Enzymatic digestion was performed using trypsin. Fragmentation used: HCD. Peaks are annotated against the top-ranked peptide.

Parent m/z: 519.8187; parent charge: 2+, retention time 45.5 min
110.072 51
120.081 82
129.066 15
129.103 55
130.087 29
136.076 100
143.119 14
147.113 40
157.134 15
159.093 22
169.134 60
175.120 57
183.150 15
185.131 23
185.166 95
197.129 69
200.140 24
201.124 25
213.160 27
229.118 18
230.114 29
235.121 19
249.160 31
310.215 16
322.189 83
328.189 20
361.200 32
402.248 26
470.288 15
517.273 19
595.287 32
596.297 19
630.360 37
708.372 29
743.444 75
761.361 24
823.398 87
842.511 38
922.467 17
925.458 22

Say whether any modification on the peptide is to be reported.
Modifications to report: none.

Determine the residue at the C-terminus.
The residue is arginine (R).

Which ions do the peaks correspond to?
y1 +R = 175.120 | y4 +GGI = 402.248 | y5 +D = 517.273 | y6 +L = 630.360 | y7 +L = 743.444 | y8 +V = 842.511 | y9++ +P = 470.288 | b2 +VP = 197.129 | a2 = 169.134 | internal PVL = 310.215

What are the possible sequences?
VPVLLDGGIR - high
Probably co-isolated: IVDLSADFR/2 at m/z 518.28, with b2 = 213.160 | y2 = 322.189 | b3 = 328.189 | y5 = 595.287 | y6 = 708.372 | y7 = 823.398 | y8 = 922.467